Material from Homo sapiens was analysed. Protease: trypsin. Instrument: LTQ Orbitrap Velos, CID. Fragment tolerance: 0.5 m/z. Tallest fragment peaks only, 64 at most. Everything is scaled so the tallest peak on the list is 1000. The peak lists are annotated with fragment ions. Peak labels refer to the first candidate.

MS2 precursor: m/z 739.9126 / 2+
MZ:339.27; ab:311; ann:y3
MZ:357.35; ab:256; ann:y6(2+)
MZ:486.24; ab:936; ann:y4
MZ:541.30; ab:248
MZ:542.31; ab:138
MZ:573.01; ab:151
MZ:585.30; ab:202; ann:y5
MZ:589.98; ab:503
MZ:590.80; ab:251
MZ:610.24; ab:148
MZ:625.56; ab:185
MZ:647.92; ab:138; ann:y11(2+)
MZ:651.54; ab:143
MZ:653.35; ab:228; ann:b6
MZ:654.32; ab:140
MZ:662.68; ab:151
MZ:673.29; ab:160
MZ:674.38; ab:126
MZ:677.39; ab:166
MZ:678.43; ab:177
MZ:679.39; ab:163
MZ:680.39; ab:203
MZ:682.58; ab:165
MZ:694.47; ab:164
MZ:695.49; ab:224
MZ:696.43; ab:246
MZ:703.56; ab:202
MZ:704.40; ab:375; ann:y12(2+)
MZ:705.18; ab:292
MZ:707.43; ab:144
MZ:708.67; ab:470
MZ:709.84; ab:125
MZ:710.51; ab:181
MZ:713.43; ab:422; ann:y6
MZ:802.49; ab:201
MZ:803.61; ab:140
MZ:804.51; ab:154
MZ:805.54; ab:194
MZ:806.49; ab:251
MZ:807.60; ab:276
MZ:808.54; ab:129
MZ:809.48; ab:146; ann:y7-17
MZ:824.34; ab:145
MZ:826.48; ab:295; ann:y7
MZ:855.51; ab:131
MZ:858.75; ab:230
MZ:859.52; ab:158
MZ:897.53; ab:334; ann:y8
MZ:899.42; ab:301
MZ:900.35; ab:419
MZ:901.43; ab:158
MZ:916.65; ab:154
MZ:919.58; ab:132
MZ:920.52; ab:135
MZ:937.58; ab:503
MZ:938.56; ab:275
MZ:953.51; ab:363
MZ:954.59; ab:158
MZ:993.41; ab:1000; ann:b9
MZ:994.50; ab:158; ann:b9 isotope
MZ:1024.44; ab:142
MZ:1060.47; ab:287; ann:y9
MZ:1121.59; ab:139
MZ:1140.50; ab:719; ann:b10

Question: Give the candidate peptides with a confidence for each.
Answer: AIYAYALQVFPSK[Label:13C(6)15N(2)] 0.99

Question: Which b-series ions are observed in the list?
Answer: b6, b9 and b10.

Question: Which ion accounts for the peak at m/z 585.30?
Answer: The m/z 585.30 peak is y5, meaning the last 5 residues (VFPSK), charge 1+.

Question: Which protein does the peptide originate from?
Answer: Pre-mRNA-processing factor 6 (PRPF6, O94906), residues 561 to 573.